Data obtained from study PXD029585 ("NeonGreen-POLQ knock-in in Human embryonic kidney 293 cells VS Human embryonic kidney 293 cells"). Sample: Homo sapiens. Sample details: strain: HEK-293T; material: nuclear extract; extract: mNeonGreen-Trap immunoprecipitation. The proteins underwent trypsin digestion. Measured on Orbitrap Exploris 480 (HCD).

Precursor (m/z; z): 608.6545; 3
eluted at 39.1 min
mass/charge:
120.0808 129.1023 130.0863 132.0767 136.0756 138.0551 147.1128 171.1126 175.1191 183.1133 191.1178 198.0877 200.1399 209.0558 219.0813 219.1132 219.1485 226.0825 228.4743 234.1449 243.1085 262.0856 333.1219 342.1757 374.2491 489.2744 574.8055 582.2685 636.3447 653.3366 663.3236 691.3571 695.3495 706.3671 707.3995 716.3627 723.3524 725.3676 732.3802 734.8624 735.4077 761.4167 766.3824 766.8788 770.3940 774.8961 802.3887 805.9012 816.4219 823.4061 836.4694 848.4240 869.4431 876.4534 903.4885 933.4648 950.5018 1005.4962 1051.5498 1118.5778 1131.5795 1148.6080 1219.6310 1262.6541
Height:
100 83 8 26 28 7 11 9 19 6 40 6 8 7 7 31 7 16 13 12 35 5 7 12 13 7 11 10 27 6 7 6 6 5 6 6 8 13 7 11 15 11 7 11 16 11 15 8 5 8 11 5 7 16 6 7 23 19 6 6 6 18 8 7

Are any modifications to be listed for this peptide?
No modifications to list.

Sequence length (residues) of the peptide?
It has 16 residues.

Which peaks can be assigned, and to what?
147.1128 (y1 +K); 234.1449 (y2 +S); 761.4167 (y7); 876.4534 (y8 +D); 1005.4962 (y9 +E); 1118.5778 (y10 +L); 1219.6310 (y11 +T); 725.3676 (y13++ +TE); 774.8961 (y14++ +V); 848.4240 (y15++ +F); 706.3671 (b6); 129.1023 (y1-H2O); 130.0863 (y1-NH3); 716.3627 (y13-H2O++); 766.3824 (y14-NH3++); 120.0808 (imm(F)); 766.8788 (y14-NH3++ isotope)

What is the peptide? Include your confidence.
KFVTETLEDGSRLNSK
Certainty: confident